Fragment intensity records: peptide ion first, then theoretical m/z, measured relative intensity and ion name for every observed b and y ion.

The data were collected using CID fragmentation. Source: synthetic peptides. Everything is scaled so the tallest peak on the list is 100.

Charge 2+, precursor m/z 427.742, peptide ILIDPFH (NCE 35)
-----
227.175 [46] (b2)
314.658 [3] (y5^2)
340.259 [6] (b3)
371.200 [2] (y6^2)
400.198 [9] (y3)
455.286 [4] (b4)
515.225 [15] (y4)
628.309 [100] (y5)
741.393 [5] (y6)
-----

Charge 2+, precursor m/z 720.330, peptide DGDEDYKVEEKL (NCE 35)
-----
260.197 [6] (y2)
288.083 [6] (b3)
389.239 [14] (y3)
417.125 [6] (b4)
454.758 [2] (y7^2)
512.271 [3] (y8^2)
518.282 [11] (y4)
526.214 [7] (b9^2)
532.152 [11] (b5)
576.793 [28] (y9^2)
590.736 [3] (b10^2)
617.350 [15] (y5)
634.306 [11] (y10^2)
654.783 [25] (b11^2)
662.817 [100] (y11^2)
695.216 [13] (b6)
745.445 [10] (y6)
823.310 [4] (b7)
908.509 [26] (y7)
922.379 [23] (b8)
1023.536 [15] (y8)
1051.422 [34] (b9)
1152.578 [4] (y9)
1180.464 [33] (b10)
1308.559 [2] (b11)
-----

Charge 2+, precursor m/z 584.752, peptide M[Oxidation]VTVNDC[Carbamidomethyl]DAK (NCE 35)
-----
218.150 [4] (y2)
247.111 [28] (b2)
333.177 [3] (y3)
348.159 [11] (b3)
447.227 [3] (b4)
461.700 [3] (y8^2)
493.208 [8] (y4)
561.270 [3] (b5)
608.234 [9] (y5)
676.297 [4] (b6)
722.277 [43] (y6)
821.346 [31] (y7)
922.393 [100] (y8)
951.355 [7] (b8)
1021.462 [2] (y9)
1022.392 [3] (b9)
-----

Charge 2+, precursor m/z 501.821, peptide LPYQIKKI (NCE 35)
-----
211.144 [6] (b2)
260.197 [17] (y2)
315.221 [1] (y5^2)
372.226 [4] (b6^2)
374.207 [4] (b3)
388.292 [24] (y3)
396.753 [16] (y6^2)
436.274 [65] (b7^2)
445.279 [100] (y7^2)
615.350 [6] (b5)
629.434 [4] (y5)
743.445 [12] (b6)
792.498 [12] (y6)
871.540 [7] (b7)
889.551 [6] (y7)
-----

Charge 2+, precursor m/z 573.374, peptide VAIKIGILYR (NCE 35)
-----
171.113 [2] (b2)
175.119 [3] (y1)
263.192 [2] (b5^2)
284.197 [8] (b3)
311.190 [3] (y5^2)
338.182 [6] (y2)
412.292 [12] (b4)
431.779 [34] (y7^2)
451.266 [11] (y3)
486.318 [3] (b9^2)
488.321 [34] (y8^2)
523.840 [19] (y9^2)
525.376 [31] (b5)
564.350 [48] (y4)
582.397 [2] (b6)
621.372 [100] (y5)
695.481 [5] (b7)
734.456 [99] (y6)
808.565 [3] (b8)
862.551 [29] (y7)
971.629 [4] (b9)
975.635 [8] (y8)
-----

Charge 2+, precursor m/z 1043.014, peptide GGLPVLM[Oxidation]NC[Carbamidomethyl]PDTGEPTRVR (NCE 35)
-----
424.255 [2] (b5)
531.336 [2] (y4)
537.340 [5] (b6)
628.389 [18] (y5)
644.309 [3] (y11^2)
684.375 [6] (b7)
701.331 [3] (y12^2)
757.432 [3] (y6)
774.848 [9] (y13^2)
798.418 [5] (b8)
814.453 [5] (y7)
831.390 [2] (y14^2)
880.925 [3] (y15^2)
915.501 [100] (y8)
929.451 [10] (y16^2)
955.959 [1] (b18^2)
958.448 [8] (b9)
985.993 [2] (y17^2)
1014.504 [5] (y18^2)
1127.580 [5] (y10)
1170.528 [24] (b11)
1287.611 [2] (y11)
1401.654 [2] (y12)
1457.640 [7] (b14)
1910.910 [6] (b18)
-----

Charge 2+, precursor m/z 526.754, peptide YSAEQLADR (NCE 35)
-----
175.119 [5] (y1)
251.103 [23] (b2)
290.146 [15] (y2)
322.140 [4] (b3)
361.183 [34] (y3)
366.188 [1] (y6^2)
401.706 [15] (y7^2)
445.222 [4] (y8^2)
451.182 [22] (b4)
474.267 [39] (y4)
579.241 [10] (b5)
602.326 [51] (y5)
692.325 [13] (b6)
731.368 [33] (y6)
763.362 [9] (b7)
802.405 [100] (y7)
878.389 [7] (b8)
889.437 [17] (y8)
-----

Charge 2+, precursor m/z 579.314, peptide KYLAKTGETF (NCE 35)
-----
267.134 [11] (y2)
292.166 [9] (b2)
377.193 [2] (y7^2)
405.250 [10] (b3)
446.250 [2] (b8^2)
476.287 [14] (b4)
496.774 [11] (b9^2)
554.246 [7] (y5)
604.382 [9] (b5)
682.341 [15] (y6)
705.429 [4] (b6)
753.378 [37] (y7)
762.451 [1] (b7)
866.462 [75] (y8)
891.493 [14] (b8)
992.541 [3] (b9)
1029.525 [100] (y9)
-----

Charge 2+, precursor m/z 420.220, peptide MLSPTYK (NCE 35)
-----
245.132 [35] (b2)
332.164 [3] (b3)
411.224 [32] (y3)
508.277 [7] (y4)
595.309 [100] (y5)
708.393 [25] (y6)
-----